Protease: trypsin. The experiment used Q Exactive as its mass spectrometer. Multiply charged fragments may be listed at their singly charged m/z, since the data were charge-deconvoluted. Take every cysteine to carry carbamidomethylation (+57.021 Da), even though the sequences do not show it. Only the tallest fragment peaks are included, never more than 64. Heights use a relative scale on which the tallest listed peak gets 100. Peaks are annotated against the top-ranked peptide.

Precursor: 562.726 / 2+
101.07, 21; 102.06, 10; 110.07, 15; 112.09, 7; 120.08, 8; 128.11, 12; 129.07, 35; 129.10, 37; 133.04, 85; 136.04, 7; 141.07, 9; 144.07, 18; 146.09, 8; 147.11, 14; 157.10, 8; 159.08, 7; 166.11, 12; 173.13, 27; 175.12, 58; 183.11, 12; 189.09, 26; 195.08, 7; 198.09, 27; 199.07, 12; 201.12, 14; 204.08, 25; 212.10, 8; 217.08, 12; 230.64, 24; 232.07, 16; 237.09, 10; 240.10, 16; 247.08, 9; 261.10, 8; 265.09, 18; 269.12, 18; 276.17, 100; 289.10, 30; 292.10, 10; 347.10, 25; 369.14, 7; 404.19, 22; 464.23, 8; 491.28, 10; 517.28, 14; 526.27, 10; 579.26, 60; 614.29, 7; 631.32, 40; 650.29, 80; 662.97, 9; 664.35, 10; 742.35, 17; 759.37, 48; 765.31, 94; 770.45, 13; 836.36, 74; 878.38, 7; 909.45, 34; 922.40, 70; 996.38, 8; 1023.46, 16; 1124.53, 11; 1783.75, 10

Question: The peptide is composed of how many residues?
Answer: It has 11 residues.

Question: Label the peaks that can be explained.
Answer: a2 101.07; R-NH3 immonium 112.09; b2 129.07; C(cam) immonium 133.04; y1 175.12; a3 261.10; y2 276.17; b3 289.10; internal CAD 347.10; y5 579.26; y6 650.29; y7 765.31; y8 836.36; y9 996.38

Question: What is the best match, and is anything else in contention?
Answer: GACADAGMDTR (confidence 99%)

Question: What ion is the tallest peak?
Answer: For m/z 276.17, the assignment is y2: the last 2 residues (TR), charge 1+.

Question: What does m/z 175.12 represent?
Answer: The signal at m/z 175.12 is annotated y1: the last residue (R), charge 1+.